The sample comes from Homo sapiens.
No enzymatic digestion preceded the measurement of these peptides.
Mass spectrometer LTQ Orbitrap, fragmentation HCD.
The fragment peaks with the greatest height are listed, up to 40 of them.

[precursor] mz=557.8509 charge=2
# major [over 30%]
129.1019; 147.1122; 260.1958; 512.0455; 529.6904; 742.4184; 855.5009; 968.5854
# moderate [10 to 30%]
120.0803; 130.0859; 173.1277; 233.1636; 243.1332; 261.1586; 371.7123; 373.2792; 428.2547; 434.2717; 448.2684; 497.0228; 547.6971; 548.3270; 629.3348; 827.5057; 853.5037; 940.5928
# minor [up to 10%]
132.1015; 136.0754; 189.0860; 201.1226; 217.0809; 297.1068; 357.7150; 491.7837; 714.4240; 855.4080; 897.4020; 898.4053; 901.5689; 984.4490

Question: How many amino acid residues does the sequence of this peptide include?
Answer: Peptide length = 11 residues.

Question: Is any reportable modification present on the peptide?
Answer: No reportable modification.

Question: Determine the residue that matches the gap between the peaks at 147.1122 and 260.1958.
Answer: Peak-to-peak difference 113.0836; matches leucine or isoleucine (L/I), residue mass 113.0841.

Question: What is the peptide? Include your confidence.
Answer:
- GRSSIAGLLLK (99%)

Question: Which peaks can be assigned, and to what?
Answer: y1 at 147.1122 | y2 at 260.1958 | y3 at 373.2792 | y9 at 901.5689 | b7 at 629.3348 | b8 at 742.4184 | b8++ at 371.7123 | b9 at 855.5009 | b9++ at 428.2547 | b10 at 968.5854 | y1-H2O at 129.1019 | y1-NH3 at 130.0859 | a8 at 714.4240 | a9 at 827.5057 | a10 at 940.5928 | internal SI-CO at 173.1277 | internal SI at 201.1226

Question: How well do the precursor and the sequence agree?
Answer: We calculate m/z 557.8508, so the error is +0.2 ppm.

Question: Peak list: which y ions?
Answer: y1, y2, y3 and y9.

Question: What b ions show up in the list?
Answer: b7, b8, b9 and b10.